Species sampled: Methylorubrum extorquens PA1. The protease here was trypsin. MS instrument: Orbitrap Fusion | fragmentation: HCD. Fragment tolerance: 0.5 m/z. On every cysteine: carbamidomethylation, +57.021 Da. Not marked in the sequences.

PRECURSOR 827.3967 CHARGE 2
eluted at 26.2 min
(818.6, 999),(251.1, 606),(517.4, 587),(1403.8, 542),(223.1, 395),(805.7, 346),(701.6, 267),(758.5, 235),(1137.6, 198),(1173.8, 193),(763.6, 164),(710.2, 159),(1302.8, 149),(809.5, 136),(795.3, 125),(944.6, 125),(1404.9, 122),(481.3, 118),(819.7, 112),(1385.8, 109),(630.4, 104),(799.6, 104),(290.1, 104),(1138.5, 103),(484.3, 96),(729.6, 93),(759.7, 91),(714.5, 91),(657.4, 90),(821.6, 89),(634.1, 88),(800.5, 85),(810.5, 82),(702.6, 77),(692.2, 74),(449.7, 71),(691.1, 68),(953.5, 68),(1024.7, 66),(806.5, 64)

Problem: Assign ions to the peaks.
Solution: y5 = 517.4; y6 +L = 630.4; y7 +A = 701.6; y9 +QD = 944.6; y12 +GGD = 1173.8; y13 +E = 1302.8; y14 +T = 1403.8; b2 +HL = 251.1; b4 +TE = 481.3; b7 +GGD = 710.2; b9 +QD = 953.5; b10 +A = 1024.7; b11 +L = 1137.6; y8-NH3 = 799.6; y14-H2O = 1385.8; a2 = 223.1; p-H2O 2+ = 818.6; b11 13C = 1138.5; y14 13C = 1404.9

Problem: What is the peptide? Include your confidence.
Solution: HLTEGGDQDALPASSR
Conf.: very high

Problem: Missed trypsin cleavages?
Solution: The peptide contains none.

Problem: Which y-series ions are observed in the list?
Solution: y5, y6, y7, y9, y12, y13 and y14.

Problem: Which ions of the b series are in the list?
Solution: b2, b4, b7, b9, b10 and b11.

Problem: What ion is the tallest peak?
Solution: The peak at m/z 818.6 is assigned to p-H2O 2+, which represents the whole peptide after loss of water.